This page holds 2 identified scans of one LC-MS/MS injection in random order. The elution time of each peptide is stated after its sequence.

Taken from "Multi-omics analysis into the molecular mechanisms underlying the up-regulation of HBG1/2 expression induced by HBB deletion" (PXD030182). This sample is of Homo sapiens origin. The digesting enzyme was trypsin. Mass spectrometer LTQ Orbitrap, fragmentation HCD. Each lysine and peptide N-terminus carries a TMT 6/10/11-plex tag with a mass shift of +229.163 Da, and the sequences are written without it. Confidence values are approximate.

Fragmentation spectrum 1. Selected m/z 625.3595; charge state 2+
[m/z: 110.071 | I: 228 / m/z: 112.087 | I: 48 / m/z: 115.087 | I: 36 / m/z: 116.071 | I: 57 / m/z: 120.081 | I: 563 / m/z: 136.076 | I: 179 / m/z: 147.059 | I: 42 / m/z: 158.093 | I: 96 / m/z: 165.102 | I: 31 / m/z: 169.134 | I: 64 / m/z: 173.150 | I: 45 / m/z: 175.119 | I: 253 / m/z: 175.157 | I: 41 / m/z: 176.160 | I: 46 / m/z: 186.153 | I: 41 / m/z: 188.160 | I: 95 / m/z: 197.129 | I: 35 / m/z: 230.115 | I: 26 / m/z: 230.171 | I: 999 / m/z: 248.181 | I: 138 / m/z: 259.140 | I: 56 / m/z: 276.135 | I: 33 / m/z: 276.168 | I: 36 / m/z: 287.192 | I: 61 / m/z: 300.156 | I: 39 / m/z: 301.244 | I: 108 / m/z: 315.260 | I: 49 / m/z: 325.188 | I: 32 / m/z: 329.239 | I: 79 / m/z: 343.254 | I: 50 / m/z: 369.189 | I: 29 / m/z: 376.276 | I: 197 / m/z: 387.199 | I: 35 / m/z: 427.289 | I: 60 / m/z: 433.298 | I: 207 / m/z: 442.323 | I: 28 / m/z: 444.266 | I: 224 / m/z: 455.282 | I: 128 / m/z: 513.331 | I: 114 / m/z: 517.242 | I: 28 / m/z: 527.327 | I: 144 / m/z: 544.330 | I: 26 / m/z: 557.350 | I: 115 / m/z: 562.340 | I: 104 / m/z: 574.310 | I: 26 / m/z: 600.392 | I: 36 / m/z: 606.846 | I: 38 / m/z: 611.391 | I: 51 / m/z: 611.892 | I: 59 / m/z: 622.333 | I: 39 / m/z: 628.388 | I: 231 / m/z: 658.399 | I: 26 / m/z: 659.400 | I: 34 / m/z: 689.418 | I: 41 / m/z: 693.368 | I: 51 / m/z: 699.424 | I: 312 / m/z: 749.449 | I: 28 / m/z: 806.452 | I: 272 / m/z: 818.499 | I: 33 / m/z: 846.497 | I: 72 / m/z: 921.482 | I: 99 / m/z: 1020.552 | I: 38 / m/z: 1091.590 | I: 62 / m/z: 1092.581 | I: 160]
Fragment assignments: {"175.119": "y1 +R", "276.168": "y2 +T", "622.333": "y5 +AFQ", "693.368": "y6 +A", "806.452": "y7 +L", "921.482": "y8 +D", "329.239": "b1 +V", "444.266": "b2 +D", "557.350": "b3 +L", "628.388": "b4 +A", "699.424": "b5 +A", "846.497": "b6 +F", "158.093": "y1-NH3", "259.140": "y2-NH3", "387.199": "y3-NH3", "301.244": "a1", "600.392": "a4", "818.499": "a6", "300.156": "int(DLA)", "112.087": "R-NH3 immonium", "120.081": "F immonium", "230.171": "tag ion"}
ID: VDLAAFQTR - 0.99
RT (min): 79.9

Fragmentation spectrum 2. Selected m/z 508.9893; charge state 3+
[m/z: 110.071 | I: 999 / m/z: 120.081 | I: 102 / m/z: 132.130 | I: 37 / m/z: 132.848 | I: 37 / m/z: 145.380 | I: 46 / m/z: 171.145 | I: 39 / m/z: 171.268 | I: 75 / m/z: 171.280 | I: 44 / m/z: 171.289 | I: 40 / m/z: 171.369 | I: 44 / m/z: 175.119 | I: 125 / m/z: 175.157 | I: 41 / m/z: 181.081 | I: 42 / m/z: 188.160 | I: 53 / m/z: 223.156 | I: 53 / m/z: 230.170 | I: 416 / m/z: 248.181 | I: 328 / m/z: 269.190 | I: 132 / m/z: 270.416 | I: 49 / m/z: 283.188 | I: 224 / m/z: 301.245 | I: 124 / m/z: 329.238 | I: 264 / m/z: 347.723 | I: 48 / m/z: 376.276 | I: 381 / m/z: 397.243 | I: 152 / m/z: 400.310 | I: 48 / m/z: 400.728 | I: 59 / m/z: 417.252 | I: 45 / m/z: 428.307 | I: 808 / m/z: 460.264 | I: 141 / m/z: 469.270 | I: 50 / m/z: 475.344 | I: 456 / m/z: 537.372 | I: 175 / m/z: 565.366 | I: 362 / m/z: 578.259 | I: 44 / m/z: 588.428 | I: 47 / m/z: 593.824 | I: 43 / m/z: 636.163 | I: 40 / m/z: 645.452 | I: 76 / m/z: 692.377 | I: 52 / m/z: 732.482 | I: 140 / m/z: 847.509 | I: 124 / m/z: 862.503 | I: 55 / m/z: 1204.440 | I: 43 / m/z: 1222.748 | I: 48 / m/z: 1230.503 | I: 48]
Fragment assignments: {"376.276": "y1 +K", "475.344": "y2 +V", "588.428": "y3 +I", "645.452": "y4 +G", "732.482": "y5 +S", "847.509": "y6 +D", "329.238": "b1 +V", "428.307": "b2 +V", "565.366": "b3 +H", "283.188": "b3^2", "397.243": "b5^2 +ID", "469.270": "b7^2 +SG", "862.503": "b6-H2O", "460.264": "b7-H2O^2", "301.245": "a1", "400.310": "a2", "537.372": "a3", "110.071": "H immonium", "230.170": "tag ion"}
ID: VVHIDSGIVK - 0.99
RT (min): 70.6